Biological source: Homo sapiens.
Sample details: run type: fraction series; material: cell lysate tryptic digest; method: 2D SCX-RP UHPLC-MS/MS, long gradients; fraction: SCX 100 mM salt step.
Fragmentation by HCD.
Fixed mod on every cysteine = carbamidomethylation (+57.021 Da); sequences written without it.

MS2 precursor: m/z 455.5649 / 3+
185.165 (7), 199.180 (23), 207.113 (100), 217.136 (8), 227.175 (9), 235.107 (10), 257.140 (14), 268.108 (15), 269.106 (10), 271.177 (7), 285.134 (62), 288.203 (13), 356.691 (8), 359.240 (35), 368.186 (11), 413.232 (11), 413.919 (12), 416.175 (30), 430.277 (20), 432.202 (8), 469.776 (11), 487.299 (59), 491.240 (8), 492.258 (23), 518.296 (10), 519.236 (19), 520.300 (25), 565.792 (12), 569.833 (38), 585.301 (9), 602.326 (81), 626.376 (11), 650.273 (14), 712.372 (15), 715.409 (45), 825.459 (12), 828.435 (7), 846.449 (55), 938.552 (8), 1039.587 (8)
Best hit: SFFHMLN(deam)GAALR, confident, 99%
PTMs: deamidation on N7 | Monoisotopic mass: 1363.6707 Da | Cleavages seen: 9 of 11 | Protein match: Leucine-rich PPR motif-containing protein, mitochondrial (LRPPRC, P42704) | Precursor neutral mass: 1363.673 Da | Order not fixed by the main ion series: S1-F2, L11-R12
Fragment ions: 288.203 = y2 | 359.240 = y3 | 430.277 = y4 | 487.299 = y5 | 602.326 = y6 | 715.409 = y7 | 846.449 = y8 | 492.258 = y9++ | 565.792 = y10++ | 235.107 = b2 | 519.236 = b4 | 650.273 = b5 | 271.177 = y2-NH3 | 585.301 = y6-NH3 | 207.113 = a2 | 491.240 = a4 | 257.140 = int FH-CO | 269.106 = int HM | 285.134 = int FH | 416.175 = int FHM | 432.202 = int FFH